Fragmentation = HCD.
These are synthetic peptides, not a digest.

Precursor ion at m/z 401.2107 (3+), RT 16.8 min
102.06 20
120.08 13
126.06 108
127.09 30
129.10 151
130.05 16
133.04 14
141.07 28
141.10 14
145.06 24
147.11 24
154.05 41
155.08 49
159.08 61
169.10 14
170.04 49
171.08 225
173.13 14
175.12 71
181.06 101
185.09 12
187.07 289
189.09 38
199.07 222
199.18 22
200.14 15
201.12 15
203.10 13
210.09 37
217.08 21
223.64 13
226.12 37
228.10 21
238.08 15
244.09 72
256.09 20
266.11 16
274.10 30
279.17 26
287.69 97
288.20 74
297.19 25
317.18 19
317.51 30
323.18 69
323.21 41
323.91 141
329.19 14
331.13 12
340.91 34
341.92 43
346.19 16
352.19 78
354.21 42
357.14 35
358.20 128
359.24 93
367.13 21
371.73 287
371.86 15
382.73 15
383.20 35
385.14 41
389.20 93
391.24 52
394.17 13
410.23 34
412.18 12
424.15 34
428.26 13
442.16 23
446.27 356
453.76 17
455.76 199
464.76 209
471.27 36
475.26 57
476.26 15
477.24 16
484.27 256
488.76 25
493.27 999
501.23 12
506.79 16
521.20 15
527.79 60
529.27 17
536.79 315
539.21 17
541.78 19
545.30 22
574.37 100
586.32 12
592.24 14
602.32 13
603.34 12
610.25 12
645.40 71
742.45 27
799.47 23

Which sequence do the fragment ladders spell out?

With m/z 401.2107 and charge 3+, the precursor has a neutral mass of 1200.610 Da.

y ions read from the C-terminal end; the starting point is water plus a proton (19.018):
y1 175.12: +156.10 = R
y2 288.20: +113.08 = L/I
y3 359.24: +71.04 = A
y4 446.27: +87.03 = S
y5 574.37: +128.10 = K
y6 645.40: +71.03 = A
y7 742.45: +97.05 = P
y8 799.47: +57.02 = G
MH+ minus the last y ion: 402.15 = a gap, not read here

Reading the b ions from the N-terminus, with a proton (1.007) as the start:
b2 217.08: +216.07 = a gap, perhaps D + T, or E + S
b3 274.10: +57.02 = G

b 274.10 plus y 799.47 differs from the neutral mass plus two protons by 129.05 = E

These steps get as far as (216.07 Da)GEGPAKSALR, leaving the gaps open. Leu and Ile weigh the same, so both are written L.

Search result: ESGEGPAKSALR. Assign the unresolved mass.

Gap 216.07 -> ES (216.075)
Total: 1200.610 Da calculated, 1200.610 Da from the precursor.

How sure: very strong
Peak labels: a1 (102.06), internal GP-28 (127.09), internal SA-18 (141.07), internal PA-28 (141.10), internal SG (145.06), internal GP (155.08), internal SA (159.08), internal PA (169.10), y1 (175.12), internal GE (187.07), a2 (189.09), b2-18 (199.07), internal AK (200.14), b2 (217.08), y4(2+) (223.64), internal GPA (226.12), internal GEG (244.09), b3-18 (256.09), b3 (274.10), y5-17(2+) (279.17), y5(2+) (287.69), y2 (288.20), internal PAK (297.19), y6(2+) (323.21), y10(3+) (329.19), internal SGEG (331.13), internal GPAK (354.21), y11(3+) (358.20), y3 (359.24), y7(2+) (371.73), b4-18 (385.14), y8-18(2+) (391.24), y4-18 (428.26), b5-18 (442.16), y4 (446.27), y9-18(2+) (455.76), y9(2+) (464.76), y10-18(2+) (484.27), y10(2+) (493.27), y11-18(2+) (527.79), y11(2+) (536.79), b6-18 (539.21), y5 (574.37), b7-18 (610.25), y6 (645.40), y7 (742.45), y8 (799.47)